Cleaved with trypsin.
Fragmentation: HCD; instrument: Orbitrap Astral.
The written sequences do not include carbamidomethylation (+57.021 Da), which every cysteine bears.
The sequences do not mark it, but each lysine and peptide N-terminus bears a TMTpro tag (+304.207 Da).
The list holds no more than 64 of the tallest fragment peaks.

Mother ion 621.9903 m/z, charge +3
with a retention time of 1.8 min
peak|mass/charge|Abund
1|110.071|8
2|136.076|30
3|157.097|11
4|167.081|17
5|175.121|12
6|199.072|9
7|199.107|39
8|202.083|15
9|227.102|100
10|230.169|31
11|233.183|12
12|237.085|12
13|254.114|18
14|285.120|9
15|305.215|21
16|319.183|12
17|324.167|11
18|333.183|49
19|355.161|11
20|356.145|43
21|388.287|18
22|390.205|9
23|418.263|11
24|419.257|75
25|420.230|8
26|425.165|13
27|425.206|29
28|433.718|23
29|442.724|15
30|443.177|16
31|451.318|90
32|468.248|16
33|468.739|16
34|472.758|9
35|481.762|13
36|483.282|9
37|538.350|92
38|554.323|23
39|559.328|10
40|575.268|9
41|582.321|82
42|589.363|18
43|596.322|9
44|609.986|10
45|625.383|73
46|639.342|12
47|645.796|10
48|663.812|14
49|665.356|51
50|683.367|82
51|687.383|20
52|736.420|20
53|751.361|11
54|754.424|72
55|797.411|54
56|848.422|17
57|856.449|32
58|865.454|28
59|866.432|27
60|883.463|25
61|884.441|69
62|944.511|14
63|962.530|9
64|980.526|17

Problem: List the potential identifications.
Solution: NYTNSPEESSK, firm

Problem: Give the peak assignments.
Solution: 451.318 (y1), 538.350 (y2), 625.383 (y3), 754.424 (y4), 883.463 (y5), 980.526 (y6), 419.257 (b1), 582.321 (b2), 683.367 (b3), 797.411 (b4), 884.441 (b5), 736.420 (y4-H2O), 865.454 (y5-H2O), 481.762 (y6-H2O(2+)), 665.356 (b3-H2O), 866.432 (b5-H2O), 554.323 (a2), 856.449 (a5), 199.107 (internal PE-CO), 202.083 (internal NS), 227.102 (internal PE), 356.145 (internal PEE), 443.177 (internal SPEE), 136.076 (Imm-Y), 305.215 (intact tag)

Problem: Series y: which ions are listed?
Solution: y1, y2, y3, y4, y5 and y6.

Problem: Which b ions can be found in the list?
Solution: b1, b2, b3, b4 and b5.